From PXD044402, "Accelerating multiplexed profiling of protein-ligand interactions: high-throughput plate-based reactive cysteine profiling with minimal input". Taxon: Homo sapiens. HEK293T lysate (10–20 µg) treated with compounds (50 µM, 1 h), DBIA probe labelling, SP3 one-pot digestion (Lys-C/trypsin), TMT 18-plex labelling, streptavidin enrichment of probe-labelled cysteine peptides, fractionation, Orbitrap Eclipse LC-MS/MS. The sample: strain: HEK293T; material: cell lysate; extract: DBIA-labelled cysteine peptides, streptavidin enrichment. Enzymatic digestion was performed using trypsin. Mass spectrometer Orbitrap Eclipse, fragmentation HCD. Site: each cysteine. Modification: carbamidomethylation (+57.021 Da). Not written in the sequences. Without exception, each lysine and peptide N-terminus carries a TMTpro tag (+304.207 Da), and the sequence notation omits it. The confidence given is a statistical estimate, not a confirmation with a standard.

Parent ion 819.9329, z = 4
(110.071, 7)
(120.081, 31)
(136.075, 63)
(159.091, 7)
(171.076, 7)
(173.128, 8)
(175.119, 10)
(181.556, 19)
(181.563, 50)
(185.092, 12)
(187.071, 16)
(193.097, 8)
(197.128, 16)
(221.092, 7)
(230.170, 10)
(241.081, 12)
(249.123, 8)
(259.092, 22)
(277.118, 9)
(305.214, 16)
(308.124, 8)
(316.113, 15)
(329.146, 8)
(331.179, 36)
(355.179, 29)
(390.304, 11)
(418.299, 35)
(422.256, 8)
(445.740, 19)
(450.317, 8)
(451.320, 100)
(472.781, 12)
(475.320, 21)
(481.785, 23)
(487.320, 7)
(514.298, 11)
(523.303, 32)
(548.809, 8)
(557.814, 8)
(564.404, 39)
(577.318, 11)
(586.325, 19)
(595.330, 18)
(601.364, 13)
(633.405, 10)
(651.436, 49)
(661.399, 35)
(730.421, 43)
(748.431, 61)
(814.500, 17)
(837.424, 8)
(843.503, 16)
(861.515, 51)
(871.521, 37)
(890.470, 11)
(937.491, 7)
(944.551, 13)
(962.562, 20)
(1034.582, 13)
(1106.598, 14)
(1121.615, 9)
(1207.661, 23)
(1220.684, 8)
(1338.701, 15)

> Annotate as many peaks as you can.
y1 +K = 451.320 | y2 +L = 564.404 | y3 +S = 651.436 | y4 +Y = 814.500 | y5 +G = 871.521 | y6 +Y = 1034.582 | y7 +S = 1121.615 | b1 +I = 418.299 | b2 +G = 475.320 | b3 +W = 661.399 | b4 +S = 748.431 | b5 +L = 861.515 | b6 +T = 962.562 | b9 +TSG = 1207.661 | b10 +M = 1338.701 | b4-H2O = 730.421 | b5-H2O = 843.503 | b6-H2O = 944.551 | a1 = 390.304 | a3 = 633.405 | internal-GE = 187.071 | internal-YG-CO = 193.097 | internal-YG = 221.092 | internal-EE-H2O = 241.081 | internal-EF-CO = 249.123 | internal-EE = 259.092 | internal-EF = 277.118 | internal-SYG = 308.124 | internal-GEE = 316.113 | imm. F = 120.081 | imm. Y = 136.075 | imm. W = 159.091 | cleaved tag = 305.214

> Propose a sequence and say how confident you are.
IGWSLTTSGMLLGEEEFSYGYSLK (confident)

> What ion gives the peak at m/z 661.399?
m/z 661.399 is assigned as b3, that is, the first 3 residues (IGW), charge 1+.

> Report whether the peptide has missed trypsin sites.
No missed sites.

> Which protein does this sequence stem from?
Heterogeneous nuclear ribonucleoprotein U (HNRNPU, Q00839), residues 361 to 384.